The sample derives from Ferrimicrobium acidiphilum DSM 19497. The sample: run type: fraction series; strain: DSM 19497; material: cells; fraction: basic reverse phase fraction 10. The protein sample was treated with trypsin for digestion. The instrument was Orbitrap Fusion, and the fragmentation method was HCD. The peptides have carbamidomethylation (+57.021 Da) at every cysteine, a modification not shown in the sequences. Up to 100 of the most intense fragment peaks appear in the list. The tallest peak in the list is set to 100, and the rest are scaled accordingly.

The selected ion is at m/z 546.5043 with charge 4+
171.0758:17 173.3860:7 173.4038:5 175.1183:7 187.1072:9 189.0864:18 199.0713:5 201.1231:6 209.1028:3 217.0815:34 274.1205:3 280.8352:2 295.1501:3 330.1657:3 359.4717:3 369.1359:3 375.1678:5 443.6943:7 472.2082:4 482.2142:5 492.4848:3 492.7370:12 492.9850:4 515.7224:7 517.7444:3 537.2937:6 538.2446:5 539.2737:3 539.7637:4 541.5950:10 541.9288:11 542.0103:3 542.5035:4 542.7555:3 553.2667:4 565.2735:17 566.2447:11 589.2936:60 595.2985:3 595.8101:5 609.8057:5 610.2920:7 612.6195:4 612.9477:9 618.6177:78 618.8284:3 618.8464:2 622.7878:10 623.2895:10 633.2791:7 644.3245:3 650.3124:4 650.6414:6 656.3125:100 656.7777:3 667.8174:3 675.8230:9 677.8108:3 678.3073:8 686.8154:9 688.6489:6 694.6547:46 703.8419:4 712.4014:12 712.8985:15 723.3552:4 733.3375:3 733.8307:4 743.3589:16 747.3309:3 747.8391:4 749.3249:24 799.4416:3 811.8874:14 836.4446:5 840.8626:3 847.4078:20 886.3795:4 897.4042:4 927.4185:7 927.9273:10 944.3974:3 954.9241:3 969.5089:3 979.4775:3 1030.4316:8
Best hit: TDICAHLQLTSGHCPTTDR
Reliability: confident, 99%
Theoretical neutral mass: 2181.9895 Da; Precursor error: -0.7 ppm; Share of listed intensity explained: 70%; Cleavages seen: 15 of 18; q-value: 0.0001; Source protein: FtsX-like permease family protein (FEAC_14960, A0A0D8FUV1); Species: Ferrimicrobium acidiphilum; Precursor neutral mass: 2181.988 Da
Marked peaks: 175.12 [y1] | 589.29 [y5] | 295.15 [y5^2] | 749.32 [y6] | 375.17 [y6^2] | 886.38 [y7] | 443.69 [y7^2] | 472.21 [y8^2] | 1030.43 [y9] | 515.72 [y9^2] | 566.24 [y10^2] | 622.79 [y11^2] | 686.82 [y12^2] | 743.36 [y13^2] | 811.89 [y14^2] | 541.60 [y14^3] | 847.41 [y15^2] | 565.27 [y15^3] | 927.42 [y16^2] | 618.62 [y16^3] | 656.31 [y17^3] | 492.48 [y17^4] | 694.65 [y18^3] | 217.08 [b2] | 330.17 [b3] | 677.81 [y12-H2O^2] | 678.31 [y12-NH3^2] | 199.07 [b2-H2O] | 189.09 [a2] | 209.10 [internal AH] | 274.12 [internal IC] | 369.14 [internal CAH] | 482.21 [internal ICAH] | 541.93 [y14^3 iso1] | 623.29 [y11^2 iso1] | 927.93 [y16^2 iso1]